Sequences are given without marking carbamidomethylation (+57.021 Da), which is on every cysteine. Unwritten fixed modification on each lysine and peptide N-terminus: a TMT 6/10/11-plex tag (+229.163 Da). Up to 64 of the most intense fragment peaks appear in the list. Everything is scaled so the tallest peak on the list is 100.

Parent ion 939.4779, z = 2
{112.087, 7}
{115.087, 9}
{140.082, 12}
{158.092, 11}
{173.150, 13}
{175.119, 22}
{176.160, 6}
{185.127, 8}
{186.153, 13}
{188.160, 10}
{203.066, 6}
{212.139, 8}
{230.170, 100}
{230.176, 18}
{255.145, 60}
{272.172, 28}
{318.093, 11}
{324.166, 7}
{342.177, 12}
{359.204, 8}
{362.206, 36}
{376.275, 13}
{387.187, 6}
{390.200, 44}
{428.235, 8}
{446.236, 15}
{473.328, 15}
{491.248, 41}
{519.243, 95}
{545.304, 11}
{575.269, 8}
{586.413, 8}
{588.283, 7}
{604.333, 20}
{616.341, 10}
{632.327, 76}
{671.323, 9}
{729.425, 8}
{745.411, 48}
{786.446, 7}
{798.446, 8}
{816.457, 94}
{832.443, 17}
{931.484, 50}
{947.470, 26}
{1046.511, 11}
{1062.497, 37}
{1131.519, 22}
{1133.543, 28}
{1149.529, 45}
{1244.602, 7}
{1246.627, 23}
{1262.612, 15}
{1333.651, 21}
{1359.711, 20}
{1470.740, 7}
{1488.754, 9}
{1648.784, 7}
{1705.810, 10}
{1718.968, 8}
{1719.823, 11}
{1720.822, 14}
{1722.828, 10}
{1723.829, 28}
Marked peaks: y1 (175.12), y2 (272.17), y3 (359.20), y4 (446.24), y5 (545.30), y6 (616.34), y7 (729.43), y8 (816.46), y9 (931.48), y10 (1046.51), y11 (1133.54), y12 (1246.63), y13 (1359.71), y14 (1488.75), b1 (390.20), b2 (519.24), b3 (632.33), b4 (745.41), b5 (832.44), b6 (947.47), b7 (1062.50), b8 (1149.53), b9 (1262.61), b10 (1333.65), y1-NH3 (158.09), y2-NH3 (255.15), y3-NH3 (342.18), y8-H2O (798.45), y14-H2O (1470.74), b8-H2O (1131.52), b9-H2O (1244.60), a1 (362.21), a2 (491.25), a3 (604.33), int. LA (185.13), int. SD (203.07), int. SDD (318.09), int. DSLA (387.19), R-NH3 immonium (112.09), whole tag (230.17)
Sequences that fit:
1. CELLSDDSLAVSSPR	very high
Mods: only the fixed ones | Theoretical neutral mass: 1876.9403 Da | Error: +0.5 ppm | Intensity explained: 81% | Bonds covered: 14 of 14 | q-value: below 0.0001 | Source protein: Acylamino-acid-releasing enzyme (APEH, P13798) | Protein positions: 292-306 | Precursor neutral mass: 1876.941 Da

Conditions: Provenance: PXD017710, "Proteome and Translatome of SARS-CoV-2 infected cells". Sample: Homo sapiens. The sample: run type: fraction series; material: cells; fraction: 3. Protein digestion was performed with trypsin. MS/MS on Q Exactive HF, fragmentation by HCD.